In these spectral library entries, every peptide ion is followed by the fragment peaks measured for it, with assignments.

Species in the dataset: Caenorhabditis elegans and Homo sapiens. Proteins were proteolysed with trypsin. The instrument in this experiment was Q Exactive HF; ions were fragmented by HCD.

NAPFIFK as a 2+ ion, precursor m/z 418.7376
* 158.092 : 100 "a2"
* 86.097 : 93 "imm. L/I"
* 120.081 : 73 "imm. F"
* 245.129 : 69 "int. PF"
* 70.066 : 54 "imm. P"
* 72.081 : 49
* 147.113 : 48 "y1"
* 136.076 : 46
* 294.181 : 45 "y2"
* 141.066 : 42
* 129.102 : 39 "y1-18"
* 175.119 : 36
* 326.197 : 32 "y5^2+"
* 217.134 : 28 "int. PF-28"
* 84.081 : 25 "imm. K-17"
* 358.212 : 21 "int. PFI"
* 130.086 : 21 "y1-17"
* 186.087 : 20 "b2"
* 221.092 : 20
* 554.336 : 20 "y4"
* 219.149 : 18
* 651.388 : 18 "y5"
* 110.072 : 17
* 113.071 : 15
* 87.056 : 15 "a1"
* 407.266 : 15 "y3"
* 88.040 : 14
* 143.118 : 14
* 261.159 : 11 "int. FI"
* 233.165 : 10 "int. FI-28"
* 201.124 : 10
* 249.160 : 9
* 159.092 : 9
* 228.134 : 9
* 115.050 : 9
* 102.055 : 8
* 99.056 : 8
* 84.045 : 8
* 549.288 : 8
* 173.129 : 7
* 548.287 : 7
* 74.061 : 6
* 259.144 : 6
* 249.087 : 6
* 276.171 : 6 "y2-18"
* 195.149 : 6
* 235.107 : 6
* 141.102 : 5 "int. AP-28"
* 171.112 : 5
* 101.071 : 5
* 333.191 : 5
* 197.129 : 4
* 386.214 : 4
* 200.139 : 4
* 272.173 : 4
* 112.087 : 4
* 590.315 : 4
* 320.161 : 4
* 260.196 : 4
* 521.310 : 4
* 183.112 : 4
* 169.134 : 4
* 169.097 : 4 "int. AP"
* 82.066 : 4
Posterior probability: 99%

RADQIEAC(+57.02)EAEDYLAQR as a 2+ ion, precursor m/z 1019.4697
* 1010.957 : 100 "precursor-17^2+"
* 650.364 : 98 "y5"
* 343.172 : 79 "b3"
* 1388.570 : 67 "b12"
* 175.119 : 32 "y1"
* 1695.774 : 31 "y14"
* 1325.584 : 17 "y11"
* 713.361 : 17 "b6"
* 965.460 : 12 "y8"
* 1073.456 : 12 "b9"
* 973.959 : 12
* 765.390 : 11 "y6"
* 1696.730 : 11
* 1863.793 : 11 "b16"
* 1010.455 : 11 "precursor-18^2+"
* 286.150 : 11 "y2-17"
* 672.328 : 10
* 1371.544 : 10 "b12-17"
* 471.226 : 10 "b4"
* 1881.807 : 9 "y16"
* 1664.688 : 9
* 357.185 : 9 "y3-17"
* 430.301 : 9
* 271.139 : 9
* 1273.532 : 9 "b11"
* 955.548 : 9
* 331.233 : 8
* 1454.611 : 8 "y12"
* 573.264 : 8
* 326.144 : 8 "b3-17"
* 1678.719 : 7 "y14-17"
* 590.289 : 7
* 254.883 : 7
* 584.313 : 7 "b5"
* 1735.710 : 7
* 147.112 : 7
* 303.176 : 7 "y2"
* 329.190 : 6
* 340.159 : 6
* 1254.533 : 6 "y10"
* 1551.627 : 6 "b13"
* 1810.818 : 6 "y15"
* 152.056 : 5
* 689.365 : 5
* 228.145 : 5 "b2"
* 487.298 : 5 "y4"
* 200.103 : 5 "int. AQ"
* 158.092 : 5 "y1-17"
* 320.159 : 5
* 374.213 : 5 "y3"
* 271.187 : 5
* 694.789 : 5 "b12^2+"
* 1326.555 : 5
* 1010.723 : 5
* 785.426 : 5
* 454.201 : 5 "b4-17"
* 1567.680 : 5 "y13"
* 470.265 : 4 "y4-17"
* 1636.719 : 4
* 218.149 : 4
* 255.006 : 4
* 254.852 : 4
* 410.202 : 4
* 944.414 : 4 "b8"
Posterior probability: 99%

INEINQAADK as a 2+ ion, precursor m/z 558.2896
* 86.097 : 100 "imm. L/I"
* 228.135 : 22 "b2"
* 646.315 : 21 "y6"
* 147.113 : 21 "y1"
* 357.175 : 16 "b3"
* 129.102 : 13 "y1-18"
* 110.072 : 13
* 243.108 : 12 "int. NQ"
* 183.113 : 12
* 759.404 : 12 "y7"
* 888.442 : 11 "y8"
* 244.093 : 11 "int. NE"
* 404.214 : 10 "y4"
* 101.071 : 10 "imm. Q"
* 1002.486 : 10 "y9"
* 136.076 : 9
* 211.107 : 9 "b2-17"
* 333.177 : 8 "y3"
* 130.086 : 8 "y1-17"
* 84.081 : 7 "imm. K-17"
* 226.082 : 7 "int. NE-18"
* 425.239 : 7
* 314.143 : 6 "int. NQA"
* 175.119 : 6
* 157.134 : 6
* 84.045 : 6 "imm. E-18"
* 262.139 : 6 "y2"
* 200.139 : 6 "a2"
* 312.156 : 5
* 216.098 : 5 "int. NE-28"
* 515.245 : 4 "y5-17"
* 340.151 : 4 "b3-17"
* 102.056 : 4 "imm. E"
* 629.288 : 4 "y6-17"
* 297.121 : 4
* 269.125 : 4
* 200.103 : 4 "int. QA"
* 185.129 : 4
* 87.056 : 4 "imm. N"
* 385.184 : 4 "int. NQAA"
* 141.102 : 3
* 197.128 : 3
* 204.134 : 3
* 833.372 : 3
* 354.140 : 3
* 356.195 : 3 "int. INQ"
* 483.738 : 3
* 129.066 : 3
* 186.087 : 3
* 143.082 : 3 "int. AA"
* 242.151 : 3
* 286.151 : 3
* 231.098 : 3
* 1046.468 : 3
* 203.103 : 3
* 88.040 : 3 "imm. D"
* 132.077 : 3
* 215.139 : 3
* 339.166 : 3 "b3-18"
* 173.131 : 3
* 407.231 : 3
* 532.273 : 3 "y5"
* 368.156 : 3
* 214.120 : 3
Posterior probability: 99%

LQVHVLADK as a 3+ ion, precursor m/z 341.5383
* 86.097 : 100 "imm. L/I"
* 120.081 : 29
* 147.113 : 29 "y1"
* 129.103 : 25 "y1-18"
* 110.072 : 24 "imm. H"
* 372.243 : 21
* 84.081 : 21 "imm. K-17"
* 169.134 : 21
* 130.086 : 21 "y1-17"
* 371.240 : 19
* 165.048 : 18
* 72.081 : 17 "imm. V"
* 140.144 : 16
* 568.366 : 15
* 163.033 : 15
* 446.259 : 15 "y4"
* 348.166 : 14
* 237.135 : 13
* 284.686 : 11
* 197.129 : 11
* 262.141 : 10 "y2"
* 313.076 : 10
* 200.139 : 10
* 333.176 : 9 "y3"
* 228.134 : 9 "y6^3+"
* 173.129 : 8
* 209.140 : 8
* 131.118 : 8
* 447.239 : 7
* 183.113 : 7
* 175.119 : 7
* 359.028 : 7
* 446.749 : 7 "y8-17^2+"
* 545.333 : 7 "y5"
* 167.081 : 6
* 136.076 : 6
* 182.129 : 5
* 471.314 : 5
* 226.119 : 5
* 183.149 : 5
* 84.045 : 5 "imm. Q-17"
* 133.076 : 5
* 185.165 : 4
* 104.053 : 4
* 194.082 : 4
* 682.393 : 4 "y6"
* 361.689 : 4
* 166.063 : 4
* 187.107 : 4
* 267.647 : 4
* 211.109 : 4
* 213.160 : 4
* 159.077 : 4
* 211.145 : 4
* 294.183 : 3
* 244.165 : 3
* 347.184 : 3
* 320.170 : 3
* 567.362 : 3
* 419.242 : 3
* 470.308 : 3
* 201.123 : 3
* 242.150 : 3 "b2"
* 365.196 : 3 "int. QVH"
Posterior probability: 99%

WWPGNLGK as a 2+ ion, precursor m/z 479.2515
* 86.097 : 100 "imm. L/I"
* 214.098 : 42
* 120.081 : 39
* 585.336 : 32 "y6"
* 70.066 : 29 "imm. P"
* 159.092 : 26 "imm. W"
* 110.072 : 23
* 147.113 : 23 "y1"
* 136.076 : 21
* 129.102 : 21 "y1-18"
* 200.140 : 21
* 269.124 : 18 "int. PGN"
* 175.119 : 16
* 130.065 : 16
* 72.081 : 15
* 84.081 : 15 "imm. K-17"
* 345.171 : 14 "a2"
* 130.086 : 14 "y1-17"
* 354.214 : 10
* 382.204 : 9
* 170.060 : 9
* 183.112 : 9
* 616.344 : 8
* 729.427 : 8
* 102.055 : 8
* 199.180 : 7
* 215.139 : 7
* 204.135 : 7 "y2"
* 197.129 : 7
* 356.140 : 6
* 201.124 : 6
* 228.135 : 6
* 84.045 : 6
* 294.181 : 6
* 328.145 : 6
* 88.040 : 5
* 235.117 : 5
* 283.121 : 5
* 156.080 : 5
* 488.286 : 5 "y5"
* 487.299 : 5
* 317.218 : 5 "y3"
* 132.081 : 5
* 157.134 : 5
* 74.061 : 4
* 101.071 : 4
* 666.336 : 4
* 187.087 : 4
* 389.184 : 4
* 185.164 : 4
* 201.088 : 3
* 233.129 : 3
* 185.129 : 3
* 143.118 : 3
* 104.053 : 3
* 187.144 : 3
* 293.172 : 3 "y6^2+"
* 186.124 : 3 "y2-18"
* 187.107 : 3 "y2-17"
* 87.056 : 3 "imm. N"
* 122.072 : 3
* 155.082 : 3
* 763.382 : 3
* 173.129 : 3
Posterior probability: 99%